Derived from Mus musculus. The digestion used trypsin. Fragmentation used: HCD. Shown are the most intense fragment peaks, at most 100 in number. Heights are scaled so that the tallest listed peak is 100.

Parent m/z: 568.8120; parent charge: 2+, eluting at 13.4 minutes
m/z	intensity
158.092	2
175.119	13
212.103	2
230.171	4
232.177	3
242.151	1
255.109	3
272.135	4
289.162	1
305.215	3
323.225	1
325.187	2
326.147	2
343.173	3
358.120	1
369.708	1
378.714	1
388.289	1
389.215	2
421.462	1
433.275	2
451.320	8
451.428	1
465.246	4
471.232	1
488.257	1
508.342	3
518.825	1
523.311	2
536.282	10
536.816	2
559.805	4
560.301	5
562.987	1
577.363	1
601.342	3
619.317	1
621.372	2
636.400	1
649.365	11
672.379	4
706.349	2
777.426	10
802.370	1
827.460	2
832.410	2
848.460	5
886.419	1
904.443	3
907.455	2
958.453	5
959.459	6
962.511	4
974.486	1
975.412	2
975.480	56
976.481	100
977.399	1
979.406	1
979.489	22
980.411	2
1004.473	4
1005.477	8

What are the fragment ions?
175.119 -> y1, 289.162 -> y2, 488.257 -> y4, 601.342 -> y5, 672.379 -> y6, 465.246 -> b1, 536.282 -> b2, 649.365 -> b3, 777.426 -> b4, 848.460 -> b5, 962.511 -> b6, 158.092 -> y1-NH3, 272.135 -> y2-NH3, 343.173 -> y3-NH3, 471.232 -> y4-NH3, 621.372 -> a3, 559.805 -> parent-H2O 2+, 560.301 -> parent-NH3 2+, 305.215 -> intact tag

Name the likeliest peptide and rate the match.
[+304.2071]-C[+57.0215]ALQANR (confident)

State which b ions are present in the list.
b1, b2, b3, b4, b5 and b6.